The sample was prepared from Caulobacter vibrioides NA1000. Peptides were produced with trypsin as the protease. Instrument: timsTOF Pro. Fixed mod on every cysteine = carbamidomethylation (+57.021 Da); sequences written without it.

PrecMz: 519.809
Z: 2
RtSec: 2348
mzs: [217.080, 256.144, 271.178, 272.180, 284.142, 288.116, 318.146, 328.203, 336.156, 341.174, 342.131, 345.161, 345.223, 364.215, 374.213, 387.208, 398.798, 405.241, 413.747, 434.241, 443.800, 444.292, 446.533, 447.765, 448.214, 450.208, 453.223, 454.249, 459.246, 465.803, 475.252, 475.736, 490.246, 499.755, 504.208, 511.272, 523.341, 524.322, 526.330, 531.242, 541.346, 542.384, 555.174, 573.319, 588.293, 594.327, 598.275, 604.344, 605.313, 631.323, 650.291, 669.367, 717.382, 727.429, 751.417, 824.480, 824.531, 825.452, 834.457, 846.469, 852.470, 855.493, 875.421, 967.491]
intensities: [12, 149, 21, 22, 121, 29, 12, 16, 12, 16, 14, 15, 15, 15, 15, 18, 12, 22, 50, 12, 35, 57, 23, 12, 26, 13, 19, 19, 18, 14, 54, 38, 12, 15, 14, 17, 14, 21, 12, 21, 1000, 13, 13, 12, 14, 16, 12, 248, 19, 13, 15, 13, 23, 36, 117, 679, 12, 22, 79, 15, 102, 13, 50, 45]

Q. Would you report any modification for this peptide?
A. No.

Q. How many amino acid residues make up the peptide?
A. It has 9 residues.

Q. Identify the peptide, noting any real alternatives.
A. LTPWPVAVR
Reliability: 99%
Not ruled out: nothing close

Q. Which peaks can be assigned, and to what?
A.
256.14: int(PW-CO)
271.18: y5²⁺
284.14: int(PW)
328.20: y3-NH3
345.22: y3
364.22: y6²⁺
444.29: y4
454.25: int(WPVA)
524.32: y5-NH3
541.35: y5
727.43: y6
824.48: y7

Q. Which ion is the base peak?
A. m/z 541.346 is labelled y5, which refers to the last 5 residues (PVAVR), charge 1+.

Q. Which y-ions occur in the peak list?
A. y3, y4, y5, y6 and y7.

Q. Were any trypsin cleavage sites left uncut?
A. Missed sites: 0.

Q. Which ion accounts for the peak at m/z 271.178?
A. Peak m/z 271.178 -> y5²⁺: the last 5 residues (PVAVR), charge 2+.